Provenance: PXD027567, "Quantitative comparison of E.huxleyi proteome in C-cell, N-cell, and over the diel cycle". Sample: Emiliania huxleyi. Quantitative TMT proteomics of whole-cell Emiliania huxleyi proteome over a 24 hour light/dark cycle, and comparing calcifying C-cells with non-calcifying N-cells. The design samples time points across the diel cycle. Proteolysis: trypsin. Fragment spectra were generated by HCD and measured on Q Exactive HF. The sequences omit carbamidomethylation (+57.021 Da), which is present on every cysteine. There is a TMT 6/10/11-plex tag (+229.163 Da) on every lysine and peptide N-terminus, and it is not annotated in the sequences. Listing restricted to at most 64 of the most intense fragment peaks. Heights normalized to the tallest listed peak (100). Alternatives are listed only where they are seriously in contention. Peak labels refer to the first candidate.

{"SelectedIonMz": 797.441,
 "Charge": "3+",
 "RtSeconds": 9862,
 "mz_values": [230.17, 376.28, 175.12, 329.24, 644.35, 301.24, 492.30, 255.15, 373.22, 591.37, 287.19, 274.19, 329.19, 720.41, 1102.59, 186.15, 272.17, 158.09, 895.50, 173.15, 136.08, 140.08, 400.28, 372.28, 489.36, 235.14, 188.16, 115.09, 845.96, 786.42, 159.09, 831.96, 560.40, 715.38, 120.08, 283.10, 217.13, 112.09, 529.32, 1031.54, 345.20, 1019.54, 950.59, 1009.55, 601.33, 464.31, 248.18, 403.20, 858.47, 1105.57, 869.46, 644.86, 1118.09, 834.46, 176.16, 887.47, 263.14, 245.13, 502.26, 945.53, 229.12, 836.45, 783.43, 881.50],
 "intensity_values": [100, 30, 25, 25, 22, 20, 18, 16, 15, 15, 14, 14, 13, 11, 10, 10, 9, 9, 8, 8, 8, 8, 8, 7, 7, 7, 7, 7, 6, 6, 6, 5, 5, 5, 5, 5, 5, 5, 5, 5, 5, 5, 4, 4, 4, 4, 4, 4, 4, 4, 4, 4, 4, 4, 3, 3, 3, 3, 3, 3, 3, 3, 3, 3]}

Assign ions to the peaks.
  175.12 y1 +R
  272.17 y2 +P
  373.22 y3 +T
  502.26 y4 +E
  601.33 y5 +V
  858.47 y8 +SAV
  1102.59 y10 +PF
  1031.54 y18++
  329.24 b1 +V
  492.30 b2 +Y
  591.37 b3 +V
  720.41 b4 +E
  834.46 b5 +N
  1019.54 b7 +GQ
  644.86 b9++ +LR
  845.96 b13++
  895.50 b14++ +V
  1009.55 b16++ +VE
  158.09 y1-NH3
  255.15 y2-NH3
  301.24 a1
  464.31 a2
  403.20 int. PFSA
  112.09 imm R-NH3
  120.08 imm F
  136.08 imm Y
  230.17 tag ion

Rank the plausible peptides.
VYVENGQLRPFSAVVETPR (confidence 99%)

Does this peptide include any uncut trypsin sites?
No missed cleavages.

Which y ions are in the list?
y1, y2, y3, y4, y5, y8, y10 and y18.

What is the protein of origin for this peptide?
Uncharacterized protein (EHUX00137_LOCUS40204, A0A7S3X1S9), residues 128 to 146 (shared; other genes: 20).